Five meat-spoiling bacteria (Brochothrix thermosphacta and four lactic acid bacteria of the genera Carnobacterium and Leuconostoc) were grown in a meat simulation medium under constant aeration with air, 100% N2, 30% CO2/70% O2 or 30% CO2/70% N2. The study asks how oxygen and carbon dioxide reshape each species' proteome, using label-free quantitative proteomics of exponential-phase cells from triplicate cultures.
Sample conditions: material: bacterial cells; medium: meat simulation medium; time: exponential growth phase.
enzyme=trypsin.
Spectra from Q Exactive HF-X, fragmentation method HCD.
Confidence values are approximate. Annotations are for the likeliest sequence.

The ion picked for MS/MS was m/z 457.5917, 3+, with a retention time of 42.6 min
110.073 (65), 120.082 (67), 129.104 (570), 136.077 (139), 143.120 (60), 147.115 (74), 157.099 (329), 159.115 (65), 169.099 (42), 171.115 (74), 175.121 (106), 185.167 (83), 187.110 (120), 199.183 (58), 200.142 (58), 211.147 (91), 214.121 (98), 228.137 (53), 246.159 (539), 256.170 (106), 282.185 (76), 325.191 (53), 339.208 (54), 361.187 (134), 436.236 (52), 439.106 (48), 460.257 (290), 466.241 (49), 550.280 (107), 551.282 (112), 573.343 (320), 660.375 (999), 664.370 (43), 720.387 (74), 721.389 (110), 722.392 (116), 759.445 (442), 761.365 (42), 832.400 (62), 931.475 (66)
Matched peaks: 147.115 = y1, 761.365 = y7, 832.400 = y8, 931.475 = y9, 466.241 = y9²⁺, 214.121 = b2, 129.104 = y1-H2O, 200.142 = y2-H2O, 110.073 = immonium H, 120.082 = immonium F
Candidate sequences:
  VNLIVASHGDFAK, high
Modifications: none; Calculated mass: 1369.7354 Da; Precursor error: +13.0 ppm; Share of listed intensity explained: 19%